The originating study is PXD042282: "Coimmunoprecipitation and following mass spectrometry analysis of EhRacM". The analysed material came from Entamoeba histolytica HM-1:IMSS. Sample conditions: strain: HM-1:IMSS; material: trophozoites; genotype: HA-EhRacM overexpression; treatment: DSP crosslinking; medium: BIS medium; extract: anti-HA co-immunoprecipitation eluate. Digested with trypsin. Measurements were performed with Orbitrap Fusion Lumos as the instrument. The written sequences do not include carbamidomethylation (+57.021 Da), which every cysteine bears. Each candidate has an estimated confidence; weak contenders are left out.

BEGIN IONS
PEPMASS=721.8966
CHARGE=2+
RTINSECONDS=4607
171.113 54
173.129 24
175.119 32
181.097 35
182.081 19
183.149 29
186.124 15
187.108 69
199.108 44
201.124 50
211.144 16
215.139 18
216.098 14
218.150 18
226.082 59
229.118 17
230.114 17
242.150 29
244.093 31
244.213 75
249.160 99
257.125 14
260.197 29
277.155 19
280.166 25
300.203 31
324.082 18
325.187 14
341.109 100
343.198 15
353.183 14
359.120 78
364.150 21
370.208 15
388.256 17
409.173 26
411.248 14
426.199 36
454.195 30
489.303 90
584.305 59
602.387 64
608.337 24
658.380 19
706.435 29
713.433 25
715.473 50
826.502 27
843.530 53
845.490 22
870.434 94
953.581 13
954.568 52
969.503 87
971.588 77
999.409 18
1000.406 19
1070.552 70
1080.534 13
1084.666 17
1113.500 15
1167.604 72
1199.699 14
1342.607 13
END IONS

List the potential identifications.
ENDIQQIITQLK
P(correct): 99%

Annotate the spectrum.
ion	m/z
a2	216.098
b2-H2O	226.082
b2	244.093
y2	260.197
int(ITQ-H2O)	325.187
b3-H2O	341.109
int(ITQ)	343.198
b3	359.120
int(IQQ)	370.208
y3	388.256
b4-H2O	454.195
y4	489.303
y5	602.387
y6	715.473
y7-NH3	826.502
y7	843.530
y8-H2O	953.581
y8-NH3	954.568
y8	971.588
y9	1084.666
y10	1199.699

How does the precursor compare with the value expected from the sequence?
Error in ppm: +0.7 (calculated m/z 721.8961).